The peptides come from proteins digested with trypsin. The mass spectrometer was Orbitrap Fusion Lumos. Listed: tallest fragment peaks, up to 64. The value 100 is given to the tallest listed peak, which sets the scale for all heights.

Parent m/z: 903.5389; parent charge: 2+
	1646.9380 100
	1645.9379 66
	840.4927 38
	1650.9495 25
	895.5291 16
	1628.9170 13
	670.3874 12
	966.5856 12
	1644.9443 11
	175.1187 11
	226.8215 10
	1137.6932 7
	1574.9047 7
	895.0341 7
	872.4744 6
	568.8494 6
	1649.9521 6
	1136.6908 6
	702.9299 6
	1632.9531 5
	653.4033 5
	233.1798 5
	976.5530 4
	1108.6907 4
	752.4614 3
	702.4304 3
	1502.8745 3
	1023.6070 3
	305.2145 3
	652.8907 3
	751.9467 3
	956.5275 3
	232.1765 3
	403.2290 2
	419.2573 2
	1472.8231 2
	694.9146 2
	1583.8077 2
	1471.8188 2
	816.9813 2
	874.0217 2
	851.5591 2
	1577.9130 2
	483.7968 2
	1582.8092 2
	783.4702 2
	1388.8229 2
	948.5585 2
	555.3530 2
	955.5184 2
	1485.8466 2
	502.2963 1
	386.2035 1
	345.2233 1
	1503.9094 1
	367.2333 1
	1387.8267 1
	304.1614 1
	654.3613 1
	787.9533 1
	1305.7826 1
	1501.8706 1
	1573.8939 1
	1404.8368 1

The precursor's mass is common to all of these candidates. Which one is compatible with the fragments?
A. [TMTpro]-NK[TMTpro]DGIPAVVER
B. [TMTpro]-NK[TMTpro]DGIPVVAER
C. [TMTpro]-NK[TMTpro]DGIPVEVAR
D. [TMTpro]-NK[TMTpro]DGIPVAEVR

(A)
Tally of matched b and y ions: 17 for A, 13 for B, 13 for C and 14 for D.

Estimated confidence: very high
Labelled peaks: 175.12 y1; 304.16 y2; 305.21 whole tag; 367.23 internal-PAVV; 386.20 y3-NH3; 403.23 y3; 419.26 b1; 502.30 y4; 568.85 b5++; 652.89 b7++; 670.39 y6; 702.43 b8++; 783.47 y7; 840.49 y8; 851.56 b2; 895.03 precursor-NH3++; 955.52 y9; 966.59 b3; 1023.61 b4; 1108.69 a5; 1136.69 b5; 1137.69 b5 iso1; 1387.83 y10; 1388.82 y10 iso1